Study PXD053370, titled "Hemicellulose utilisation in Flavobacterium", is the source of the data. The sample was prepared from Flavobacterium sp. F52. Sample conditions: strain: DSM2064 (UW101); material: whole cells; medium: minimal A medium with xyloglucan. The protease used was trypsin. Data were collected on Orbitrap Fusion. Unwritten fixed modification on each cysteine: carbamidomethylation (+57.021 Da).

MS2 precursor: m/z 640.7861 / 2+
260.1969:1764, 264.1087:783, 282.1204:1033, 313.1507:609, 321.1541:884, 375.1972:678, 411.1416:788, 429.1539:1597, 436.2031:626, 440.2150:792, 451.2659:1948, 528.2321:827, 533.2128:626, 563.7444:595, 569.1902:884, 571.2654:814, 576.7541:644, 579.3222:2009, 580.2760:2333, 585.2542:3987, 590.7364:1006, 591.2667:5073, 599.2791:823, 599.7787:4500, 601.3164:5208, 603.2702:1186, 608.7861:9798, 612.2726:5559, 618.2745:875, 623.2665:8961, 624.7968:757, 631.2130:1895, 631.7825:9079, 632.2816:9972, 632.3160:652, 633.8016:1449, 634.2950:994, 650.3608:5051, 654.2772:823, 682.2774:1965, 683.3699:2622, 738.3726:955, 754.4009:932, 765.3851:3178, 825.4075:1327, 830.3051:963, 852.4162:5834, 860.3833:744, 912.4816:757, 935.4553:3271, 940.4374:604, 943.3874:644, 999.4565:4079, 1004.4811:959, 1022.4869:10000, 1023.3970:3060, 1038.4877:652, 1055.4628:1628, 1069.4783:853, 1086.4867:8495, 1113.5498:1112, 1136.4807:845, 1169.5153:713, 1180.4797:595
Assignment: GHSM[+15.9949]SDAQLYR - secure
Mods: oxidation on M4
Formula: C52H81N17O19S
Bonds covered: 9 of 10
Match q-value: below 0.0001
Explained peaks: 451.2659 is y3 | 579.3222 is y4 | 650.3608 is y5 | 765.3851 is y6 | 852.4162 is y7 | 999.4565 is y8 | 1086.4867 is y9 | 612.2726 is y10^2 | 282.1204 is b3 | 429.1539 is b4 | 631.2130 is b6 | 830.3051 is b8 | 943.3874 is b9 | 321.1541 is y2-17 | 935.4553 is y8-64 | 1022.4869 is y9-64 | 580.2760 is y10-64^2 | 603.2702 is y10-18^2 | 264.1087 is b3-18 | 411.1416 is b4-18 | 608.7861 is precursor-64^2 | 631.7825 is precursor-18^2 | 632.2816 is precursor-17^2